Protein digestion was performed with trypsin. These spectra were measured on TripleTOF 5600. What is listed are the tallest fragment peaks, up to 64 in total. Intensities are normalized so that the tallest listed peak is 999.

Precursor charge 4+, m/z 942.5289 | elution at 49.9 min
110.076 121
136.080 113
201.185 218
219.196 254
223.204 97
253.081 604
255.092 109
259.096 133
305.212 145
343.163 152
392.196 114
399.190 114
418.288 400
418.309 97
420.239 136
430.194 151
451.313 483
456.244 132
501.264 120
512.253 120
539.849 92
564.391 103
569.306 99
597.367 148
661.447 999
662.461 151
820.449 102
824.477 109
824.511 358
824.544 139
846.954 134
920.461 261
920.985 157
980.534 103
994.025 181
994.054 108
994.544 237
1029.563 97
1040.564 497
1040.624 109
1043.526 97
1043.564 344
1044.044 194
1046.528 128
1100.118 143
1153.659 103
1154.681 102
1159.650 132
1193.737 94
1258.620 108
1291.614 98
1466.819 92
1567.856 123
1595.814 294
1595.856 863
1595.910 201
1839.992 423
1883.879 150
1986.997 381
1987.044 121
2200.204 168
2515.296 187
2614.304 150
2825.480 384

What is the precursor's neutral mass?
That works out to 3766.086 Da: (m/z − 1.00728) × 4.

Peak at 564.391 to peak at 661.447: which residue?
The observed gap, 97.056, agrees with the residue mass of proline (P), 97.053.

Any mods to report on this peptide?
Yes. Mods: an iTRAQ 8-plex tag on the N-terminus, an iTRAQ 8-plex tag on K2 and an iTRAQ 8-plex tag on K25.

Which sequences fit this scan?
1) (+304.21)-DK(+304.21)LIDESGEPFFVLNSDVISEYPLK(+304.21) (prob. 99%)

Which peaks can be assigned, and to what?
- 305.21: cleaved tag
- 392.20: int PFF
- 420.24: b(1)
- 451.31: y(1)
- 539.85: b(4)(2+)
- 564.39: y(2)
- 597.37: b(5)(2+)
- 661.45: y(3)
- 824.51: y(4)
- 824.54: a(2)
- 846.95: b(10)(2+)
- 994.03: b(12)(2+)
- 1029.56: y(15)-17(2+)
- 1040.56: y(6)
- 1043.56: b(13)(2+)
- 1100.12: b(14)(2+)
- 1153.66: y(7)
- 1193.74: b(5)
- 1466.82: b(8)
- 1567.86: a(9)
- 1595.86: b(9)
- 1839.99: b(11)
- 1987.04: b(12)
- 2515.30: b(17)

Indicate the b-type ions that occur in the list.
b1, b4, b5, b8, b9, b10, b11, b12, b13, b14 and b17.

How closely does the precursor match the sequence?
Using the theoretical m/z of 942.5194, one obtains an error of +10.1 ppm.

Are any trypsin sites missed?
1, on the C-terminal side of K2.

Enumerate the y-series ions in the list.
y1, y2, y3, y4, y6 and y7.